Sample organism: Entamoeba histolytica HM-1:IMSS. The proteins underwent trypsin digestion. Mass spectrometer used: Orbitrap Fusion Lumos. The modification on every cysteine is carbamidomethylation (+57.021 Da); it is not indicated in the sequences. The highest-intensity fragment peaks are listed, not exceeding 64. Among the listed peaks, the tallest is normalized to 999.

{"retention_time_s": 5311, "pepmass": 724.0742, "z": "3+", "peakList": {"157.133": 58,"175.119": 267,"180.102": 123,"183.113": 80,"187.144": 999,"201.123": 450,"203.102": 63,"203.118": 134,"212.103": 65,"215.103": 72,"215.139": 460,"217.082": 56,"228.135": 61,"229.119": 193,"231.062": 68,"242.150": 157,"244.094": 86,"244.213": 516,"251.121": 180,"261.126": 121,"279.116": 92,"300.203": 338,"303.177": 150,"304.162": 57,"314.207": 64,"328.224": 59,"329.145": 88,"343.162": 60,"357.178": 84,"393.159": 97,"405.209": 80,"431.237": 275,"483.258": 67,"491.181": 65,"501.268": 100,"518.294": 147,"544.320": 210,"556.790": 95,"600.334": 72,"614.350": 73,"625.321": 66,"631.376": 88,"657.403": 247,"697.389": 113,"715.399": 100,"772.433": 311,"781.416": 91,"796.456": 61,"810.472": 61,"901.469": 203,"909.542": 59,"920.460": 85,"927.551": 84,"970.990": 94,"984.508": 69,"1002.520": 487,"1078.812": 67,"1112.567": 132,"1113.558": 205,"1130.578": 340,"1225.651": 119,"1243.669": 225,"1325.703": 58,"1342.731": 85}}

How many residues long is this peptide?
19 residues long.

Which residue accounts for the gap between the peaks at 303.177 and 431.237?
The spacing comes out at 128.060. That corresponds to glutamine (Q), residue mass 128.059.

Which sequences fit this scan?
{"TILSAQTLVIQTEDLLQQR": "very strong"}

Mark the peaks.
y1: 175.119
y2: 303.177
y3: 431.237
y4: 544.320
y5: 657.403
y6: 772.433
y7: 901.469
y8: 1002.520
y9: 1130.578
y10: 1243.669
y11: 1342.731
b2: 215.139
b3: 328.224
b6: 614.350
b7: 715.399
b9: 927.551
y8-18: 984.508
y9-18: 1112.567
y9-17: 1113.558
y9-18(2+): 556.790
y10-18: 1225.651
y11-17: 1325.703
b7-18: 697.389
b8-18: 810.472
b9-18: 909.542
a2: 187.144
internal LS-18: 183.113
internal LS: 201.123
internal DL: 229.119
internal IQ: 242.150
internal ILS: 314.207

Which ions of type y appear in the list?
y1, y2, y3, y4, y5, y6, y7, y8, y9, y10 and y11.

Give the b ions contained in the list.
b2, b3, b6, b7 and b9.